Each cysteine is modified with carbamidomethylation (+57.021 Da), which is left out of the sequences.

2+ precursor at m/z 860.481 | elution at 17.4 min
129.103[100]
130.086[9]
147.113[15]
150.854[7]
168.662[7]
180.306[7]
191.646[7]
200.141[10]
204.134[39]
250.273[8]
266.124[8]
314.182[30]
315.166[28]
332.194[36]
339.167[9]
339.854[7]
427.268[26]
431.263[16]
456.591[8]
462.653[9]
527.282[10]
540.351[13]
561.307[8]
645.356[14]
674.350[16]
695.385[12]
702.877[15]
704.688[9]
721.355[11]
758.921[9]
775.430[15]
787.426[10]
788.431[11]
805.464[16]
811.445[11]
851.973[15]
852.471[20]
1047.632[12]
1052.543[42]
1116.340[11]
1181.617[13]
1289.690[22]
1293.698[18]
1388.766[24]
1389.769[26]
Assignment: VAKQLQHQLNEVQGK
ID confidence: secure
Elemental formula: C74H126N24O23 | Calculated monoisotopic mass: 1718.9428 Da | Intensity explained: 78% | Bonds covered: 11 of 14 | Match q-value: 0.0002 | Measured neutral mass: 1718.947 Da | Order taken from the database: V1-A2, K3-Q4, N10-E11
Assignments:
147.113: y1+ +K
204.134: y2+ +G
332.194: y3+ +Q
431.263: y4+ +V
674.350: y6+ +NE
787.426: y7+ +L
1052.543: y9+ +HQ
1293.698: y11+ +LQ
775.430: y13++ +KQ
427.268: b4+
540.351: b5+ +L
805.464: b7+ +QH
1289.690: b11+
645.356: b11++
1388.766: b12+ +V
758.921: b13++ +Q
129.103: y1-H2O+
130.086: y1-NH3+
314.182: y3-H2O+
315.166: y3-NH3+
702.877: y12-NH3++
788.431: b7-NH3+
851.973: p-NH3++
200.141: internal AK
266.124: internal QH
852.471: p-NH3++ 13C
1389.769: b12+ 13C

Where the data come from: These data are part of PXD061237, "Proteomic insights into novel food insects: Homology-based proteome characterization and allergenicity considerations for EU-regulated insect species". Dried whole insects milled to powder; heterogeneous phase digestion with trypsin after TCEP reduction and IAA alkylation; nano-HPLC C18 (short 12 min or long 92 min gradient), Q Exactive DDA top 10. The digest was prepared with trypsin. The spectra were recorded on Q Exactive HF.